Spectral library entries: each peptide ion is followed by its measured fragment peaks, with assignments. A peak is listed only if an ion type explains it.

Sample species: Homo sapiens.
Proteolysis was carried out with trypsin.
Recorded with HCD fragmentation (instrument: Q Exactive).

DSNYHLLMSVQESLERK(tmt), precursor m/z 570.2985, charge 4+
mz=136.076 int=9 "Imm-Y"
mz=175.072 int=23 "a2"
mz=203.067 int=4 "b2"
mz=219.080 int=4 "internal MS"
mz=223.155 int=8 "internal HL-CO"
mz=230.170 int=34 "tag ion"
mz=251.150 int=17 "internal HL"
mz=266.692 int=16 "y2^2+"
mz=273.135 int=4 "internal YH-CO"
mz=301.130 int=10 "internal YH"
mz=317.109 int=4 "b3"
mz=376.276 int=27 "y1"
mz=387.755 int=8 "y4^2+"
mz=414.214 int=3 "internal YHL"
mz=415.173 int=12 "internal NYH"
mz=431.272 int=40 "y5^2+"
mz=480.172 int=4 "b4"
mz=486.787 int=4 "y6-H2O^2+"
mz=495.793 int=23 "y6^2+"
mz=515.351 int=5 "y2-NH3"
mz=550.817 int=10 "y7-H2O^2+"
mz=551.310 int=36 "y7-NH3^2+"
mz=559.822 int=100 "y7^2+"
mz=589.236 int=16 "a5"
mz=599.223 int=3 "b5-H2O"
mz=609.356 int=26 "y8^2+"
mz=617.231 int=30 "b5"
mz=643.868 int=8 "y9-H2O^2+"
mz=644.354 int=4 "y9-NH3^2+"
mz=644.397 int=9 "y3-NH3"
mz=652.873 int=45 "y9^2+"
mz=702.322 int=14 "a6"
mz=709.388 int=8 "y10-H2O^2+"
mz=712.307 int=8 "b6-H2O"
mz=718.392 int=27 "y10^2+"
mz=730.316 int=31 "b6"
mz=757.479 int=3 "y4-NH3"
mz=774.934 int=13 "y11^2+"
mz=831.478 int=13 "y12^2+"
mz=843.399 int=22 "b7"
mz=844.514 int=8 "y5-NH3"
mz=1043.457 int=4 "b9-H2O"
ID confidence: 0.99

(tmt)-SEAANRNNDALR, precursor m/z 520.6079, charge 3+
mz=157.134 int=4 "internal AL-CO"
mz=158.093 int=15 "y1-NH3"
mz=175.119 int=54 "y1"
mz=185.129 int=5 "internal AL"
mz=230.170 int=15 "tag ion"
mz=271.176 int=5 "y2-NH3"
mz=288.203 int=5 "y2"
mz=317.203 int=6 "b1"
mz=342.214 int=2 "y3-NH3"
mz=359.240 int=59 "y3"
mz=418.249 int=8 "a2"
mz=429.735 int=8 "b6^2+"
mz=446.245 int=28 "b2"
mz=474.268 int=8 "y4"
mz=489.288 int=6 "a3"
mz=514.934 int=3 "precursor-NH3^3+"
mz=517.282 int=40 "b3"
mz=543.779 int=11 "b8^2+"
mz=557.787 int=12 "y10^2+"
mz=588.317 int=26 "b4"
mz=592.781 int=5 "b9-NH3^2+"
mz=601.292 int=100 "b9^2+"
mz=636.809 int=17 "b10^2+"
mz=693.350 int=12 "b11^2+"
mz=841.431 int=5 "b6-NH3"
mz=1026.508 int=6 "y9-NH3"
ID confidence: 0.99

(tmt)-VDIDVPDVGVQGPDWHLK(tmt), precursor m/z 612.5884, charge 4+
mz=157.097 int=3 "internal VG"
mz=159.092 int=6 "Imm-W"
mz=185.092 int=9 "internal PD-CO"
mz=187.108 int=2 "internal DV-CO"
mz=213.087 int=32 "internal PD"
mz=215.103 int=2 "internal DV"
mz=223.156 int=2 "internal HL-CO"
mz=230.170 int=14 "tag ion"
mz=251.150 int=2 "internal HL"
mz=270.108 int=5 "internal GPD"
mz=272.124 int=4 "internal DVG"
mz=285.155 int=2 "internal GVQ"
mz=301.244 int=4 "a1"
mz=312.156 int=5 "internal DVP"
mz=313.713 int=9 "y3^2+"
mz=324.146 int=4 "internal WH"
mz=329.239 int=6 "b1"
mz=369.177 int=6 "internal PDVG"
mz=376.276 int=30 "y1"
mz=398.239 int=4 "y4-NH3^2+"
mz=399.166 int=2 "internal PDW"
mz=406.753 int=6 "y4^2+"
mz=444.266 int=24 "b2"
mz=468.244 int=1 "internal PDVGV"
mz=489.360 int=36 "y2"
mz=512.793 int=4 "y6^2+"
mz=529.356 int=1 "a3"
mz=541.303 int=10 "y7^2+"
mz=557.350 int=9 "b3"
mz=596.329 int=6 "y8-H2O^2+"
mz=596.822 int=14 "y8-NH3^2+"
mz=626.419 int=23 "y3"
mz=654.867 int=2 "y9^2+"
mz=655.371 int=2 "y9^2+ isotope"
mz=672.377 int=100 "b4"
mz=683.378 int=4 "y10^2+"
mz=732.911 int=1 "y11^2+"
mz=743.451 int=5 "a5"
mz=771.446 int=26 "b5"
mz=812.499 int=9 "y4"
mz=927.530 int=2 "y5"
mz=983.525 int=11 "b7"
mz=1024.579 int=4 "y6"
mz=1081.600 int=8 "y7"
mz=1139.616 int=2 "b9"
mz=1192.635 int=3 "y8-NH3"
ID confidence: 0.99